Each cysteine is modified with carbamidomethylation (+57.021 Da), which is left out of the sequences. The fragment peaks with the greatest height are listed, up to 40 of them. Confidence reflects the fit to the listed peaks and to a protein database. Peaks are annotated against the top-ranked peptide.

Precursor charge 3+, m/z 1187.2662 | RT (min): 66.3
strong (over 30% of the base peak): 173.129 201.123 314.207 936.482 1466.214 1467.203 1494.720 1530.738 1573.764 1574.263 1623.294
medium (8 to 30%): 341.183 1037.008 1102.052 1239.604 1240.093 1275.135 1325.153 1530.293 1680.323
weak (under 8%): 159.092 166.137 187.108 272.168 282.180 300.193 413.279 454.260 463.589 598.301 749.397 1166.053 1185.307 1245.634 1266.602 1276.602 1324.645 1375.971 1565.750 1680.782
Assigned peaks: 159.092 Imm-W, 173.129 a2+, 187.108 internal VS, 201.123 b2+, 272.168 y2+, 282.180 internal IVS-H2O, 300.193 internal IVS, 314.207 b3+, 413.279 b4+, 749.397 y6+, 936.482 y15++, 1166.053 y19++, 1239.604 y20++, 1266.602 y21-NH3++, 1275.135 y21++, 1324.645 y22++, 1325.153 y22++ 13C, 1466.214 y24++, 1494.720 y25++, 1573.764 y27++, 1574.263 y27++ 13C, 1623.294 y28++
Putative IDs:
1. SIIVSAGPWVAFEQSN(+0.98)FRGEMFILEKGEYPR as its M+1 isotope	moderate
2. SIIVSAGPWVAFEQ(+0.98)SNFRGEMFILEKGEYPR as its M+1 isotope	very weak
Measured neutral mass: 3558.777 Da (M+1 peak)

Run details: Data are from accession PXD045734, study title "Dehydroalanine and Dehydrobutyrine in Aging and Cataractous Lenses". Origin (species): Homo sapiens. The enzyme used for digestion was trypsin. Measured on Q Exactive (HCD).